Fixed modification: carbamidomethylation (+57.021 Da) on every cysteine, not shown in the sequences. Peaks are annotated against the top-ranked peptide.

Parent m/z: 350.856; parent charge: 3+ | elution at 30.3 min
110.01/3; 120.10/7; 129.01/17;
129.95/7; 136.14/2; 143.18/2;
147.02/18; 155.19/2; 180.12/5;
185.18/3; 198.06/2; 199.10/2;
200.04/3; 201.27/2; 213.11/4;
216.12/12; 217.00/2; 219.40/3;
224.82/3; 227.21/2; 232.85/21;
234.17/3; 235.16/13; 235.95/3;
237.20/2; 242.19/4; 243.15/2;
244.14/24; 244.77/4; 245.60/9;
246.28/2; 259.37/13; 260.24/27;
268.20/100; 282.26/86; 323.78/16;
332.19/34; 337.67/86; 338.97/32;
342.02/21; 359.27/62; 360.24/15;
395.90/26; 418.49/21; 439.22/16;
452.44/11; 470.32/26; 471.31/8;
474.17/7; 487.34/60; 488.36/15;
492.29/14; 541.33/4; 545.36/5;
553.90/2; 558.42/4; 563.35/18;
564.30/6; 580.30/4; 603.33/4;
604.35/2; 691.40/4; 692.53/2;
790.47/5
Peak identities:
147.02  y1 +K
260.24  y2 +I
563.35  y4 +RM(ox)
282.26  y4^2+
332.19  b3 +EAM
244.77  b4^2+ +R
242.19  y2-18
564.30  y4 isotope
Candidate sequences:
  EAMRRM(ox)IK [possible, 55%]
  EAM(ox)RRMIK [unlikely, 10%]
Neutral mass: 1049.546 Da

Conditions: The runs appear to be MaxQuant result tables from an Orbitrap Elite acquisition labelled 'Sol', possibly a soluble fraction, numbered 2 to 6. The digesting enzyme was trypsin. Low-resolution MS/MS; allow 0.5 m/z on fragment masses.